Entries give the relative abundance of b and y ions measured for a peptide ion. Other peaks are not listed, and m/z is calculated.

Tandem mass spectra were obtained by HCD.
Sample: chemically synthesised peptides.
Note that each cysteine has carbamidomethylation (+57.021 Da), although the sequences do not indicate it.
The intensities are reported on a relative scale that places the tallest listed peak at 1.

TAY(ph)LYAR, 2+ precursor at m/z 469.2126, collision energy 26
[173.092, 0.28] b2,[175.119, 0.08] y1,[246.156, 0.11] y2,[409.219, 0.23] y3,[416.122, 0.15] b3,[418.689, 0.29] y6²⁺,[522.303, 0.29] y4,[529.206, 0.04] b4,[765.333, 1.00] y5,[836.370, 0.22] y6

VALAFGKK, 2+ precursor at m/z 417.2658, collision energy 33
[147.113, 0.74] y1,[171.113, 0.74] b2,[275.208, 0.21] y2,[284.197, 0.16] b3,[332.229, 0.26] y3,[367.732, 0.05] y7²⁺,[479.298, 0.65] y4,[550.335, 0.74] y5,[663.419, 1.00] y6,[734.456, 0.84] y7

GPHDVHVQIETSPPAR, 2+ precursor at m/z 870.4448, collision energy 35
[155.081, 0.07] b2,[175.119, 0.24] y1,[246.156, 0.01] y2,[292.140, 0.35] b3,[343.209, 0.07] y3,[407.167, 1.00] b4,[435.714, 0.02] b8²⁺,[440.262, 0.57] y4,[492.257, 0.03] b9²⁺,[506.236, 0.55] b5
[527.294, 0.18] y5,[556.778, 0.01] b10²⁺,[617.831, 0.10] y11²⁺,[628.341, 0.33] y6,[643.295, 0.38] b6,[667.365, 0.04] y12²⁺,[724.878, 0.06] y13²⁺,[742.363, 0.26] b7,[757.384, 0.29] y7,[793.408, 0.19] y14²⁺
[841.934, 0.06] y15²⁺,[870.468, 0.81] y8,[983.506, 0.05] b9,[998.527, 0.71] y9,[1097.595, 0.68] y10,[1112.548, 0.04] b10,[1213.596, 0.01] b11,[1234.654, 0.90] y11,[1300.628, 0.03] b12,[1333.722, 0.32] y12
[1448.749, 0.27] y13,[1585.808, 0.10] y14

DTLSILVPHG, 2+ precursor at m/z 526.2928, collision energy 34
[213.098, 0.18] y2,[217.082, 0.20] b2,[310.151, 1.00] y3,[318.197, 0.01] y6²⁺,[330.166, 0.04] b3,[409.219, 0.13] y4,[417.198, 0.06] b4,[522.303, 0.12] y5,[635.388, 0.06] y6,[722.420, 0.12] y7
[835.504, 0.02] y8

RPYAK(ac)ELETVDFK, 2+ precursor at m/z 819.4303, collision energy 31
[147.113, 0.26] y1,[254.161, 0.05] b2,[294.181, 0.77] y2,[394.208, 0.02] b6²⁺,[409.208, 0.25] y3,[417.224, 0.02] b3,[450.751, 0.05] b7²⁺,[508.277, 0.04] y4,[515.272, 0.07] b8²⁺,[565.796, 0.09] b9²⁺
[609.324, 0.09] y5,[658.367, 0.05] b5,[672.843, 0.05] b11²⁺,[738.367, 0.03] y6,[787.410, 0.23] b6,[900.494, 0.17] b7,[1029.536, 0.30] b8,[1130.584, 0.15] b9,[1229.652, 0.16] b10,[1344.679, 1.00] b11
[1491.748, 0.11] b12

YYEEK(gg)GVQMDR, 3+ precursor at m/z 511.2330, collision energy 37
[175.119, 0.48] y1,[290.146, 0.19] y2,[327.134, 0.15] b2,[421.186, 0.48] y3,[456.177, 0.05] b3,[474.240, 0.05] y7²⁺,[549.245, 0.91] y4,[585.219, 0.03] b4,[648.313, 0.21] y5,[705.335, 1.00] y6
[947.473, 0.13] y7,[1076.515, 0.09] y8,[1205.558, 0.02] y9

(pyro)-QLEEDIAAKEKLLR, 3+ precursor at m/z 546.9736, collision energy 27
[175.119, 0.02] y1,[225.123, 0.24] b2,[265.195, 0.03] y4²⁺,[288.203, 0.02] y2,[329.716, 0.02] y5²⁺,[354.166, 0.19] b3,[393.763, 0.09] y6²⁺,[401.287, 0.05] y3,[429.282, 0.15] y7²⁺,[464.801, 0.57] y8²⁺
[483.209, 0.05] b4,[521.343, 0.35] y9²⁺,[529.382, 0.03] y4,[578.856, 0.75] y10²⁺,[598.235, 0.13] b5,[643.377, 1.00] y11²⁺,[658.425, 0.07] y5,[707.899, 0.59] y12²⁺,[711.320, 0.02] b6,[786.520, 0.04] y6
[857.557, 0.03] y7,[928.594, 0.03] y8

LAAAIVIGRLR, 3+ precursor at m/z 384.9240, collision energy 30
[175.119, 0.09] y1,[185.128, 0.22] b2,[256.166, 0.10] b3,[288.203, 0.01] y2,[307.708, 0.03] y5²⁺,[327.203, 0.04] b4,[357.243, 0.08] y6²⁺,[413.785, 0.15] y7²⁺,[449.303, 0.25] y8²⁺,[484.822, 1.00] y9²⁺
[501.326, 0.07] y4,[520.340, 0.86] y10²⁺,[614.410, 0.10] y5,[713.478, 0.10] y6,[826.562, 0.02] y7